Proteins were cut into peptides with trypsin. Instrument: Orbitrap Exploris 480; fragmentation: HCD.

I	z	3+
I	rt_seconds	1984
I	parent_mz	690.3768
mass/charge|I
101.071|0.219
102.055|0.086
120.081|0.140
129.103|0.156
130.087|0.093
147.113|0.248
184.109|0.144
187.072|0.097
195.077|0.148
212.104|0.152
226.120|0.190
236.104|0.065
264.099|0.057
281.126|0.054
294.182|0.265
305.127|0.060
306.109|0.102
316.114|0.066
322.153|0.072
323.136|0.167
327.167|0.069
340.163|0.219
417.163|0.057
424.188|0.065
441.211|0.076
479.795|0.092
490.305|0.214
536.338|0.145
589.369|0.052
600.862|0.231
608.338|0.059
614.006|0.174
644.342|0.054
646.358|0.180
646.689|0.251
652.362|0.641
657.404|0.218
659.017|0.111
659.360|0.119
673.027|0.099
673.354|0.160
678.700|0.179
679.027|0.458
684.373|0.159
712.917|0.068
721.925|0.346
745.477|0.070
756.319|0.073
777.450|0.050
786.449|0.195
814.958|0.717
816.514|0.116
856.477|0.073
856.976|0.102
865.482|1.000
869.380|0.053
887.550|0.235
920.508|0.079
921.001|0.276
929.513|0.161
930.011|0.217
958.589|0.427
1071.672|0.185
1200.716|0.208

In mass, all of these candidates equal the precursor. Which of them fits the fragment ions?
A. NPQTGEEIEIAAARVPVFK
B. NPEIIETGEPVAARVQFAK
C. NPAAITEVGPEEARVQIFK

The peptide is NPQTGEEIEIAAARVPVFK (A).

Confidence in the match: 0.99
Annotated peaks: {"y1": 147.113, "y2": 294.182, "y4": 490.305, "y5": 589.369, "y6": 745.477, "y7": 816.514, "y8": 887.550, "y9": 958.589, "y9²⁺": 479.795, "y10": 1071.672, "y10²⁺": 536.338, "y11": 1200.716, "y11²⁺": 600.862, "y12²⁺": 657.404, "y13²⁺": 721.925, "y14²⁺": 786.449, "y15²⁺": 814.958, "y16²⁺": 865.482, "y17²⁺": 929.513, "y18³⁺": 652.362, "b2": 212.104, "b3": 340.163, "b4": 441.211, "b7": 756.319, "y1-H2O": 129.103, "y1-NH3": 130.087, "y13-H2O²⁺": 712.917, "y16-H2O²⁺": 856.477, "y16-NH3²⁺": 856.976, "y17-H2O²⁺": 920.508, "y17-NH3²⁺": 921.001, "b2-NH3": 195.077, "b3-H2O": 322.153, "b3-NH3": 323.136, "b4-NH3": 424.188, "a2": 184.109, "precursor-H2O³⁺": 684.373, "internal GE": 187.072, "internal PQ": 226.120, "internal GEE": 316.114, "internal PQT": 327.167, "internal TGEE": 417.163, "Imm-Q": 101.071, "Imm-E": 102.055, "Imm-F": 120.081, "y17²⁺ isotope": 930.011}